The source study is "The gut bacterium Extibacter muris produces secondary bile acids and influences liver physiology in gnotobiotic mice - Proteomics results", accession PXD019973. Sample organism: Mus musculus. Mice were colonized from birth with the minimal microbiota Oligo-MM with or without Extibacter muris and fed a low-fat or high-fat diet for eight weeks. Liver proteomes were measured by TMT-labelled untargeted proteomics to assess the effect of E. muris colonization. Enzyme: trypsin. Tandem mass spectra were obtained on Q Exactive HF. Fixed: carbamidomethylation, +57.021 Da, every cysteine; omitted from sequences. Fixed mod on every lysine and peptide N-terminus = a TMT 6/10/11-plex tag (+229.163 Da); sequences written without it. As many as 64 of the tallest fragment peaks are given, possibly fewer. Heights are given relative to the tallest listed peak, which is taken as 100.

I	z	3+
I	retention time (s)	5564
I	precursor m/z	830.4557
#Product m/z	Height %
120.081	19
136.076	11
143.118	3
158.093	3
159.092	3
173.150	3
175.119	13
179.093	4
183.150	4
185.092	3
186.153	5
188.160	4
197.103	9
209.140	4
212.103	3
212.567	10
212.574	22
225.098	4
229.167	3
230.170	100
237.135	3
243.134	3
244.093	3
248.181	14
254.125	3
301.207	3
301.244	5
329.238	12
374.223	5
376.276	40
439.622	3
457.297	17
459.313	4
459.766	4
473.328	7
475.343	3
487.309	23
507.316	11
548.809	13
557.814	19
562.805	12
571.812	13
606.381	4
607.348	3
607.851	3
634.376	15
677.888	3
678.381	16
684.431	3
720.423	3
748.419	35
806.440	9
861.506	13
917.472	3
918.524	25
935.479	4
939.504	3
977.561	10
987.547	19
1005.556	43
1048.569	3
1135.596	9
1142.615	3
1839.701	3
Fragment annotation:
* 376.276 = y1
* 507.316 = y2
* 678.381 = y4
* 806.440 = y5
* 935.479 = y6
* 1048.569 = y7
* 1135.596 = y8
* 374.223 = b2
* 487.309 = b3
* 634.376 = b4
* 748.419 = b5
* 861.506 = b6
* 918.524 = b7
* 1005.556 = b8
* 1142.615 = b9
* 571.812 = b9^2
* 677.888 = b11^2
* 917.472 = y6-H2O
* 987.547 = b8-H2O
* 562.805 = b9-H2O^2
* 459.313 = a3
* 606.381 = a4
* 720.423 = a5
* 977.561 = a8
* 197.103 = int SH-CO
* 209.140 = int HV-CO
* 225.098 = int SH
* 237.135 = int HV
* 243.134 = int LE
* 120.081 = imm. F
* 230.170 = cleaved tag
Peptide call: GSIFNLGSHVLSLEQGNMK
How sure: 99%
Lower-ranked matches: none found
Mods: only the fixed ones | Chemical formula: C104[13C]8H183N27[15N]2O32S | Bond coverage: 15 of 18 | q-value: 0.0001 | Order not fixed by the main ion series: G1-S2, V10-L11, G16-N17